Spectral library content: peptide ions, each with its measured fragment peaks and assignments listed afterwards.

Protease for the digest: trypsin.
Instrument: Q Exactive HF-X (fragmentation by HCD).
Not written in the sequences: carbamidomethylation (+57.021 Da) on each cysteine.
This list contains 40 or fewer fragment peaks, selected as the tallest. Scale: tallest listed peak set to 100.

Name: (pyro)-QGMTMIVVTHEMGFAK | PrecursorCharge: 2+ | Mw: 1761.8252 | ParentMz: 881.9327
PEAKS
117.072;13,
120.082;13 <F immonium>,
129.104;16 <y1-H2O>,
130.088;14 <y1-NH3>,
133.088;29,
134.099;29,
147.115;23 <y1>,
160.078;16,
185.168;21 <internal IV-CO>,
213.163;32 <internal IV>,
218.153;21 <y2>,
291.174;60,
300.105;13 <b3>,
300.935;17,
315.232;23,
373.159;11 <a4>,
383.143;75 <b4-H2O>,
401.155;100 <b4>,
422.246;12 <y4>,
438.186;17,
456.197;30,
504.201;13 <a5>,
514.186;95 <b5-H2O>,
532.197;81 <b5>,
553.288;23 <y5>,
559.794;12 <y10++>,
616.339;15 <y11++>,
617.289;10 <a6>,
645.282;58 <b6>,
682.336;18 <y6>,
744.350;22 <b7>,
819.393;29 <y7>,
885.461;9,
920.441;67 <y8>,
1019.511;81 <y9>,
1118.582;98 <y10>,
1149.573;10,
1231.670;42 <y11>,
1362.691;10,
1451.686;10
Confidence: 0.99

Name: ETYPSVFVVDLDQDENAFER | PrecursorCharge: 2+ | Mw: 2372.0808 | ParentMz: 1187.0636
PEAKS
133.088;39,
136.078;57 <Y immonium>,
167.084;32 <internal PS-H2O>,
175.121;27 <y1>,
185.095;24 <internal PS>,
213.090;29 <b2-H2O>,
231.101;15 <b2>,
256.169;14,
266.153;49 <internal PSV-H2O>,
284.164;38 <internal PSV>,
376.154;28 <b3-H2O>,
403.240;21,
431.235;42 <internal PSVF>,
451.236;21 <y3>,
512.298;14,
530.306;41 <internal PSVFV>,
542.229;20,
560.240;15 <b5-H2O>,
629.373;18 <internal PSVFVV>,
636.317;21 <y5>,
641.301;38,
659.312;33 <b6-H2O>,
677.323;14 <b6>,
744.401;15,
765.362;27 <y6>,
806.384;17 <b7-H2O>,
880.391;20 <y7>,
899.569;19,
990.481;31 <y17++>,
991.463;14,
1008.452;37 <y8>,
1123.480;52 <y9>,
1191.193;20,
1191.677;52,
1236.565;44 <y10>,
1351.595;97 <y11>,
1450.662;100 <y12>,
1482.776;21,
1549.734;49 <y13>,
1696.805;73 <y14>
Confidence: 0.99

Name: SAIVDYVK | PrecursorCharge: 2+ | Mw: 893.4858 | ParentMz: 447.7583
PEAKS
102.057;5,
104.055;10,
106.050;7,
110.073;5,
120.083;100,
129.104;18 <y1-H2O>,
130.089;7 <y1-NH3>,
131.083;20 <a2>,
136.078;7 <Y immonium>,
143.120;4,
147.115;13 <y1>,
155.084;9,
159.079;9 <b2>,
171.152;5,
175.121;8,
183.079;6,
185.167;5,
187.147;9,
200.142;15,
219.152;56,
246.184;9 <y2>,
247.147;15,
249.126;7,
260.200;5,
347.209;7,
378.170;7 <internal VDY>,
409.251;5 <y3>,
415.709;6,
475.304;9,
498.249;21,
524.278;9 <y4>,
547.784;7,
604.348;9,
623.348;15 <y5>,
666.344;8,
719.377;14,
736.434;9 <y6>,
760.436;5,
762.444;5,
848.421;18
Confidence: 0.99

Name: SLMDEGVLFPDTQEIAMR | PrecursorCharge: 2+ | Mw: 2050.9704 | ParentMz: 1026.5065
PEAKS
114.065;7,
126.129;6,
129.104;11,
133.088;24,
147.115;8,
173.131;7 <a2>,
175.122;6 <y1>,
185.167;7 <internal VL-CO>,
201.126;10 <b2>,
213.163;10 <internal VL>,
226.158;7,
244.169;50,
275.212;7,
300.954;8,
315.232;15,
359.124;8,
377.202;7 <y3>,
447.195;7 <b4>,
458.195;7,
506.306;7,
571.282;6,
615.252;9 <b6-H2O>,
714.314;10,
732.334;11 <b7>,
848.438;15 <y7>,
876.519;21,
920.034;24,
972.010;9,
1004.179;7,
1004.508;8,
1008.627;7,
1012.579;7,
1060.522;100 <y9>,
1207.594;53 <y10>,
1320.678;45 <y11>,
1368.633;9,
1419.755;6 <y12>,
1476.763;12 <y13>,
1808.064;10,
1809.041;9
Confidence: 0.99